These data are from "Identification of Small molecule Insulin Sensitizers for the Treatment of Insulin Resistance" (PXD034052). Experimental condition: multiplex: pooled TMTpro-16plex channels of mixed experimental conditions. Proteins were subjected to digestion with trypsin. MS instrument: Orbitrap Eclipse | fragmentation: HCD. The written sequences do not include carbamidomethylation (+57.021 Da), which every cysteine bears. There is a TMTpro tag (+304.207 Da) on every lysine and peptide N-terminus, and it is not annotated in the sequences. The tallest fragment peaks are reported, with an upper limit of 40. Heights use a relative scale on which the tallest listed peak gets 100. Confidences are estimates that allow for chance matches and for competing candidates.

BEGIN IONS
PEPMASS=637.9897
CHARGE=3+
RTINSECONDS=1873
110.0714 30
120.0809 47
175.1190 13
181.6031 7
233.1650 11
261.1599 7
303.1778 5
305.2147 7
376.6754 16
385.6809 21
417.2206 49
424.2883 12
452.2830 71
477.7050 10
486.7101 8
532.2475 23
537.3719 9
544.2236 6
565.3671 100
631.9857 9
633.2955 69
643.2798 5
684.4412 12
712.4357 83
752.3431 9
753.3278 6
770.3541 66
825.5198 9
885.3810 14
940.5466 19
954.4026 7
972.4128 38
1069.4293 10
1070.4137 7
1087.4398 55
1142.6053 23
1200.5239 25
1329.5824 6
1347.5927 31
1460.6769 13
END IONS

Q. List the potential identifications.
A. {"FIFIDSDHTDNQR": "99%"}

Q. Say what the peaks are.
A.
m/z 175.1190: y1
m/z 303.1778: y2
m/z 417.2206: y3
m/z 532.2475: y4
m/z 633.2955: y5
m/z 770.3541: y6
m/z 385.6809: y6^2+
m/z 885.3810: y7
m/z 972.4128: y8
m/z 486.7101: y8^2+
m/z 1087.4398: y9
m/z 544.2236: y9^2+
m/z 1200.5239: y10
m/z 1347.5927: y11
m/z 1460.6769: y12
m/z 452.2830: b1
m/z 565.3671: b2
m/z 712.4357: b3
m/z 825.5198: b4
m/z 940.5466: b5
m/z 1142.6053: b7
m/z 752.3431: y6-H2O
m/z 753.3278: y6-NH3
m/z 376.6754: y6-H2O^2+
m/z 954.4026: y8-H2O
m/z 477.7050: y8-H2O^2+
m/z 1069.4293: y9-H2O
m/z 1070.4137: y9-NH3
m/z 1329.5824: y11-H2O
m/z 424.2883: a1
m/z 537.3719: a2
m/z 684.4412: a3
m/z 631.9857: parent-H2O^3+
m/z 233.1650: internal IF-CO
m/z 261.1599: internal IF
m/z 110.0714: imm(H)
m/z 120.0809: imm(F)
m/z 305.2147: intact tag

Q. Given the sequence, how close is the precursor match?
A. The error is +1.3 ppm, given a calculated m/z of 637.9889.

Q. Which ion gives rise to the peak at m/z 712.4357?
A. You are looking at b3 at m/z 712.4357, which corresponds to the first 3 residues (FIF), charge 1+.